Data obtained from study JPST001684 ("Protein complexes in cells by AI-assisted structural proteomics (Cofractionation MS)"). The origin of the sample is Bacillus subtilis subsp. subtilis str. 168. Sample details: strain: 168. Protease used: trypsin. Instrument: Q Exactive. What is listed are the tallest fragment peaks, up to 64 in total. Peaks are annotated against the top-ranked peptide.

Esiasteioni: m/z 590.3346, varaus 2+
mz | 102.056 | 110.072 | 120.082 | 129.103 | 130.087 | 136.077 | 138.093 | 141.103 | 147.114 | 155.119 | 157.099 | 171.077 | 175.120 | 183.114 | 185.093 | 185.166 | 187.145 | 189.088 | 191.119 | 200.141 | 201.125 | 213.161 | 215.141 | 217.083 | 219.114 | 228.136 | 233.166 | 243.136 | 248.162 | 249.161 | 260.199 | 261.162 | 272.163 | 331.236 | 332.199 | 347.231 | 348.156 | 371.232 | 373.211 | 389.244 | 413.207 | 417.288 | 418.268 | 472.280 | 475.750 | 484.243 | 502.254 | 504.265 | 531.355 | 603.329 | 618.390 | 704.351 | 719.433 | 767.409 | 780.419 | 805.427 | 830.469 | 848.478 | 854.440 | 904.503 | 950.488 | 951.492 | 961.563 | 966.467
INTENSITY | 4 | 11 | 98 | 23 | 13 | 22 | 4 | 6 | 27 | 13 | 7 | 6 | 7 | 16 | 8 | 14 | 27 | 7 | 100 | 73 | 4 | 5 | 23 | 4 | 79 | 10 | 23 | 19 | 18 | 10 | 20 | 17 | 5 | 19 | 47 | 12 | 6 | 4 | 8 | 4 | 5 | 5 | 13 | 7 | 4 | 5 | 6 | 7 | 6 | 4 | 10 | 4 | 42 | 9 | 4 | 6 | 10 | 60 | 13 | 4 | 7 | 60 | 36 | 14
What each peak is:
y1+ +K: 147.11
y2+ +T: 248.16
y3+ +V: 347.23
y4+ +A: 418.27
y5+ +L: 531.36
y6+ +S: 618.39
y7+ +T: 719.43
y8+ +E: 848.48
y9+ +I: 961.56
b2+ +AF: 219.11
b3+ +I: 332.20
y1-H2O+: 129.10
y1-NH3+: 130.09
y8-H2O+: 830.47
y9-H2O++: 472.28
a2+: 191.12
internal TS-H2O: 171.08
internal SL-H2O: 183.11
internal TS: 189.09
internal SL: 201.13
internal IE-CO: 215.14
internal FI-CO: 233.17
internal IE: 243.14
internal FI: 261.16
internal SLA: 272.16
internal SLAV: 371.23
internal TSLA: 373.21
E immonium: 102.06
F immonium: 120.08
Top hit: AFIETSLAVTK - 99%
Modifications: none; Elemental formula: C54H90N12O17; Mass error: -0.0 ppm; Cleavages seen: 9 of 10; Species: Bacillus subtilis; Measured neutral mass: 1178.655 Da